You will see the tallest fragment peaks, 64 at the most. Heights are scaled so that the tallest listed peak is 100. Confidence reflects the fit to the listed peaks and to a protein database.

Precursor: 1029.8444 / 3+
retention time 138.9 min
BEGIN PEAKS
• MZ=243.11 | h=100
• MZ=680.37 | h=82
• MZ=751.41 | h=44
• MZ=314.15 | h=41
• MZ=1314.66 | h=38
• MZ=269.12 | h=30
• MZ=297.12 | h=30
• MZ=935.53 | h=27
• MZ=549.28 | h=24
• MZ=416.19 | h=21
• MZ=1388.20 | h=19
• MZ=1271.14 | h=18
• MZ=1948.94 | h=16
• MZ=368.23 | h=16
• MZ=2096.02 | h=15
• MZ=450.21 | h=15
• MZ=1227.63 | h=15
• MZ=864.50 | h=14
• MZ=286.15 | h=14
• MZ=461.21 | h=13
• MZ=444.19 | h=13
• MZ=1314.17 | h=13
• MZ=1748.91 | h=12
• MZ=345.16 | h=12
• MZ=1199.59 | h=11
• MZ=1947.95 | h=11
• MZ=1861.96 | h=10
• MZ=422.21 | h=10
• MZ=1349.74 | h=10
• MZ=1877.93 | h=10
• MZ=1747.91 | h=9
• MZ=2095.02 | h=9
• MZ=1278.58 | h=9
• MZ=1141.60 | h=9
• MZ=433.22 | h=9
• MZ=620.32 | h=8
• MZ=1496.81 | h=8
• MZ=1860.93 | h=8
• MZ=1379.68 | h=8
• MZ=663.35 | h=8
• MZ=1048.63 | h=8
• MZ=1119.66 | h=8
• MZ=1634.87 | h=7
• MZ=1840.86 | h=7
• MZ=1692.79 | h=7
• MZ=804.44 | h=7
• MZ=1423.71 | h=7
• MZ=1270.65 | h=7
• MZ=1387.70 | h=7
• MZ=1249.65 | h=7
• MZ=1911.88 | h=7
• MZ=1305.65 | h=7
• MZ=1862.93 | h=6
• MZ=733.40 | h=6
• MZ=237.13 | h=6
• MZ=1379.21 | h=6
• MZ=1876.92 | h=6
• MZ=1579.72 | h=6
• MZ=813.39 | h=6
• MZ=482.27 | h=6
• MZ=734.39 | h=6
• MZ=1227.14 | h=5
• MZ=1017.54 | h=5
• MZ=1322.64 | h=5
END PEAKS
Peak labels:
| m/z | ion |
|---|---|
| 368.23 | y3 |
| 482.27 | y4 |
| 680.37 | y6 |
| 751.41 | y7 |
| 864.50 | y8 |
| 935.53 | y9 |
| 1048.63 | y10 |
| 1119.66 | y11 |
| 1349.74 | y13 |
| 1496.81 | y14 |
| 1747.91 | y16 |
| 1227.14 | y23²⁺ |
| 1270.65 | y24²⁺ |
| 1314.17 | y25²⁺ |
| 1387.70 | y26²⁺ |
| 243.11 | b3 |
| 314.15 | b4 |
| 461.21 | b5 |
| 663.35 | y6-NH3 |
| 733.40 | y7-H2O |
| 734.39 | y7-NH3 |
| 1305.65 | y25-NH3²⁺ |
| 1379.21 | y26-NH3²⁺ |
| 297.12 | b4-NH3 |
| 444.19 | b5-NH3 |
| 286.15 | a4 |
| 433.22 | a5 |
| 237.13 | HV internal |
| 450.21 | PTNH internal |
| 549.28 | PTNHV internal |
| 1271.14 | y24²⁺ 13C |
| 1388.20 | y26²⁺ 13C |
| 1748.91 | y16 13C |
Candidate sequences:
- GNAAFSSGDFTTAINHFTEAIALAPTNHVL: 0.98
Modified residues: none
Intensity explained: 65%
Backbone bonds with an ion: 16 of 29
Specificity: one end was not made by the enzyme
Order taken from the database: G1-A3, G8-I14, N15-H16, T18-E19, P25-T26, H28-L30

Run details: In terms of species, the sample is from Arabidopsis thaliana. Conditions of this sample: material: seedlings; time: 8 days growth, 6 h biotin labelling; medium: liquid medium; extract: streptavidin-purified biotinylated proteins, on-bead trypsin digest. Proteins were subjected to digestion with trypsin. MS/MS acquired on Q Exactive Plus.